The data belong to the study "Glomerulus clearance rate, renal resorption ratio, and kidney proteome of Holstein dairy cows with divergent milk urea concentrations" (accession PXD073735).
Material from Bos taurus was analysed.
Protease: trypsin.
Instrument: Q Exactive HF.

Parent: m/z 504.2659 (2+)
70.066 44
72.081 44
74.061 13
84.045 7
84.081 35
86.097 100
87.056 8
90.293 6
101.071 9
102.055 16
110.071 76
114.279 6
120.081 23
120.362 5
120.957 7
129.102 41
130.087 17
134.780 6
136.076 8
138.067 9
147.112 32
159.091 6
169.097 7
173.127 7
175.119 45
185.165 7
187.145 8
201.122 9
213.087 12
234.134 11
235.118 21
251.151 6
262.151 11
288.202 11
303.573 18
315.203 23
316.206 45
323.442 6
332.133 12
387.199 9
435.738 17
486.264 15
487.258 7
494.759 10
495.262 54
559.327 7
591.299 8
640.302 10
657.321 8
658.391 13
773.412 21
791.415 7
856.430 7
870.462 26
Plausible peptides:
  HPDVAALER (prob. 0.99)
Precursor mass error: -2.3 ppm; Matched intensity: 52%; Backbone bonds with an ion: 6 of 8; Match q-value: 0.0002; Neutral mass: 1006.517 Da
Matched peaks:
ion	m/z
Imm-P	70.066
Imm-V	72.081
Imm-E-H2O	84.045
Imm-L/I	86.097
Imm-E	102.055
Imm-H	110.071
y1	175.119
int PD	213.087
b2	235.118
b3-H2O	332.133
y8++	435.738
precursor-H2O++	495.262
y5	559.327
b6	591.299
y6	658.391
y7	773.412
y8	870.462